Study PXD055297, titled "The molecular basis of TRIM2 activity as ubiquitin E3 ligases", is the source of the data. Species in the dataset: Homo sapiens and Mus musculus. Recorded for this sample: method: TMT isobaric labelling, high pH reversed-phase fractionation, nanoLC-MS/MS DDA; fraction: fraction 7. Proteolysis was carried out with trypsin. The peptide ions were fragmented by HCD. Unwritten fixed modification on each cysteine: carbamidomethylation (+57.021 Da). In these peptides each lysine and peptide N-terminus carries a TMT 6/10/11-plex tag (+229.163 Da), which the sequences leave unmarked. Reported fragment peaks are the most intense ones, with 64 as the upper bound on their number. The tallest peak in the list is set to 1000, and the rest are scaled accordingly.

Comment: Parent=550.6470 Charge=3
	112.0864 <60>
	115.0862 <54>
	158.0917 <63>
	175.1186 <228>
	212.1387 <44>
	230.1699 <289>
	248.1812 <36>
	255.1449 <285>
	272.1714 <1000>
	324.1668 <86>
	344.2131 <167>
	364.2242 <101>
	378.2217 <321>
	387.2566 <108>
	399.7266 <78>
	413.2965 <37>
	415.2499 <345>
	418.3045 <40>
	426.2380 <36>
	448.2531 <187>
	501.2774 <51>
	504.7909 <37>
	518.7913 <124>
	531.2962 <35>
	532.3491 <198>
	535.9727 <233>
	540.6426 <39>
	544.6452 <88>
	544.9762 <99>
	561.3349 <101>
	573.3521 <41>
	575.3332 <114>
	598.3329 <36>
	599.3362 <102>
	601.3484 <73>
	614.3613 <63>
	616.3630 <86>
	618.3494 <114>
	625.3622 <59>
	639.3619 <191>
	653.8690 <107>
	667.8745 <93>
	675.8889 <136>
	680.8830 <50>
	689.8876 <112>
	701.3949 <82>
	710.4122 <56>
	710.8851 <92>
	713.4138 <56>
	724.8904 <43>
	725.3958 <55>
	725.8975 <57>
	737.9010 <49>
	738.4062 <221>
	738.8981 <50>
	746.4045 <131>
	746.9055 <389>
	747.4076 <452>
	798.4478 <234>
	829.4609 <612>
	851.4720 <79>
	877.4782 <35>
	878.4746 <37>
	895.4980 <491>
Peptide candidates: {"NAPSRPPSIQTPR": "confident, 99%"}
Monoisotopic mass: 1648.9212 Da
Error: -1.2 ppm
Matched intensity: 59%
Backbone bonds with an ion: 11 of 12
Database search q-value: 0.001
Source protein: ATPase MORC2A (Morc2a, Q69ZX6)
Protein positions: 623-635
Species: Mus musculus
Neutral mass: 1648.919 Da
Assigned peaks:
	112.0864 <60> immonium R-NH3
	115.0862 <54> none
	158.0917 <63> y1-NH3+
	175.1186 <228> y1+
	212.1387 <44> none
	230.1699 <289> cleaved tag
	248.1812 <36> none
	255.1449 <285> y2-NH3+
	272.1714 <1000> y2+
	324.1668 <86> none
	344.2131 <167> b1+
	364.2242 <101> none
	378.2217 <321> b5++
	387.2566 <108> a2+
	399.7266 <78> y7++
	413.2965 <37> none
	415.2499 <345> b2+
	418.3045 <40> none
	426.2380 <36> PSIQ internal
	448.2531 <187> y8++
	501.2774 <51> y4+
	504.7909 <37> none
	518.7913 <124> b8++
	531.2962 <35> none
	532.3491 <198> none
	535.9727 <233> none
	540.6426 <39> none
	544.6452 <88> p-H2O+++
	544.9762 <99> p-NH3+++
	561.3349 <101> none
	573.3521 <41> none
	575.3332 <114> b9++
	598.3329 <36> none
	599.3362 <102> b4+
	601.3484 <73> none
	614.3613 <63> y5+
	616.3630 <86> none
	618.3494 <114> y11++
	625.3622 <59> none
	639.3619 <191> b10++
	653.8690 <107> y12++
	667.8745 <93> none
	675.8889 <136> none
	680.8830 <50> b11-H2O++
	689.8876 <112> b11++
	701.3949 <82> y6+
	710.4122 <56> none
	710.8851 <92> none
	713.4138 <56> none
	724.8904 <43> none
	725.3958 <55> none
	725.8975 <57> none
	737.9010 <49> none
	738.4062 <221> b12++
	738.8981 <50> none
	746.4045 <131> none
	746.9055 <389> none
	747.4076 <452> none
	798.4478 <234> y7+
	829.4609 <612> none
	851.4720 <79> none
	877.4782 <35> none
	878.4746 <37> y8-NH3+
	895.4980 <491> y8+